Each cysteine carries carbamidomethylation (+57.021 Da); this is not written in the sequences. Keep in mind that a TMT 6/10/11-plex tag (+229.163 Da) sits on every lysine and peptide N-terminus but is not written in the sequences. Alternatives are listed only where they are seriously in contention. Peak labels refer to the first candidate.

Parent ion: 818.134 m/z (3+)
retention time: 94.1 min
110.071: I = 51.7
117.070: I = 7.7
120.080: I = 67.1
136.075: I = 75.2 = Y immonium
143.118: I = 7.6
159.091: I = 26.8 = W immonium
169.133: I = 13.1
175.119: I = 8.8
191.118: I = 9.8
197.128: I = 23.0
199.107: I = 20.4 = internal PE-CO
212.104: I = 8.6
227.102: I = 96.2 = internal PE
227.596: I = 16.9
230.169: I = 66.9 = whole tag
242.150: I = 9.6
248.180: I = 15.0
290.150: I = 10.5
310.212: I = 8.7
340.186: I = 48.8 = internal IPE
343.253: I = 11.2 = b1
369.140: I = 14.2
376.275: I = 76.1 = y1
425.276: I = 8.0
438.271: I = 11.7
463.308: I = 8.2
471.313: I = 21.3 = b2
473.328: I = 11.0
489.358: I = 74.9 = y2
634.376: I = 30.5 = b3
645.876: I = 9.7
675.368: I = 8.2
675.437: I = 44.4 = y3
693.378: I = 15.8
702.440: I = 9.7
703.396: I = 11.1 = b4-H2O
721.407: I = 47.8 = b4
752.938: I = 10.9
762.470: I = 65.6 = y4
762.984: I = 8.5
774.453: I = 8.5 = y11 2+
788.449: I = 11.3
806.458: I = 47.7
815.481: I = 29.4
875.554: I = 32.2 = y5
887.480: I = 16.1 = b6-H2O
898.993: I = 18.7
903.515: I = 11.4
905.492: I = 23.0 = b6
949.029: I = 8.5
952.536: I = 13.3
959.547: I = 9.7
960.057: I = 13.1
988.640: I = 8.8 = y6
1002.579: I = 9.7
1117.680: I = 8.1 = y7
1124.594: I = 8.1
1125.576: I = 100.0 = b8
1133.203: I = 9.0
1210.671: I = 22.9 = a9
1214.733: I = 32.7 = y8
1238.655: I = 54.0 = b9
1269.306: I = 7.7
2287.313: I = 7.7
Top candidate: LQYSPSYGIPELLSWLK, probability 99%
Modified residues: only the fixed ones
Monoisotopic mass: 2451.3819 Da
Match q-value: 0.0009
Measured neutral mass: 2451.380 Da
Cleavage: one end was not made by the enzyme

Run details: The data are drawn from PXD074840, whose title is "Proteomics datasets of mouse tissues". Derived from Mus musculus. Sample details: strain: C57BL/6N; sex: male and female mixed in TMT set. Protein cleavage by trypsin. Instrument and fragmentation method: Orbitrap Exploris 240, HCD.